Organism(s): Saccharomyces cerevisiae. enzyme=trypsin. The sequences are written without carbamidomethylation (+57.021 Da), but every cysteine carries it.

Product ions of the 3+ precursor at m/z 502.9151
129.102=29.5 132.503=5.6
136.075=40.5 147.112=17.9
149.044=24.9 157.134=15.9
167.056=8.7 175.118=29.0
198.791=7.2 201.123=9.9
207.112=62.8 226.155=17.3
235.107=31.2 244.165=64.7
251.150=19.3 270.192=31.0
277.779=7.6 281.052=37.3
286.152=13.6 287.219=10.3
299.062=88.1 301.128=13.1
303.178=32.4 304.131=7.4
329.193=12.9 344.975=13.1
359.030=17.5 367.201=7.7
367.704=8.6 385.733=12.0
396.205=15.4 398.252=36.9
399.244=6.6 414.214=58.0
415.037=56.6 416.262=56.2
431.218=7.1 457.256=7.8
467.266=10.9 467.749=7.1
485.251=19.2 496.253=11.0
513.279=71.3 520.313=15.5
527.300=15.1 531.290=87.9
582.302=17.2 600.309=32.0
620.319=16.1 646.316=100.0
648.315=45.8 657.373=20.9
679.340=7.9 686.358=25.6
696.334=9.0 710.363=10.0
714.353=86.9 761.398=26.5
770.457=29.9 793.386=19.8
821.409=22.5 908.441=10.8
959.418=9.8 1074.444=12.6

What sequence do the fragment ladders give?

The precursor, m/z 502.9151 with charge state 3+, has neutral mass 1505.723 Da.

y series, read from the C-terminus, beginning at water plus a proton (19.018):
y1 175.118: +156.100 = R
y2 303.178: +128.060 = Q
y3 416.262: +113.084 = L/I
y4 531.290: +115.028 = D
y5 646.316: +115.026 = D
y6 793.386: +147.070 = F
Between the last y ion and the whole peptide (MH+): 713.34 = a gap (residues unknown)

Series: b; read from: N-terminus; start: a proton (1.007):
b2 270.192: +269.185 = a gap consistent with L/I + R
b3 398.252: +128.060 = Q
b4 513.279: +115.027 = D
b5 600.309: +87.030 = S
b6 714.353: +114.044 = N

Sequence with mass gaps: [269.185]QDSNFDDLQR. Leu and Ile weigh the same, so both are written L.

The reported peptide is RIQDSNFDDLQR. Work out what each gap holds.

- RI: calculated 269.185, observed 269.185
The whole peptide comes to 1505.722 Da, against 1505.723 measured.

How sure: 99%
Fragment ions:
- 175.118: y1
- 303.178: y2
- 416.262: y3
- 531.290: y4
- 646.316: y5
- 793.386: y6
- 270.192: b2
- 398.252: b3
- 513.279: b4
- 600.309: b5
- 714.353: b6
- 431.218: b7++
- 286.152: y2-NH3
- 496.253: b4-NH3
- 582.302: b5-H2O
- 959.418: b8-NH3
- 1074.444: b9-NH3
- 686.358: a6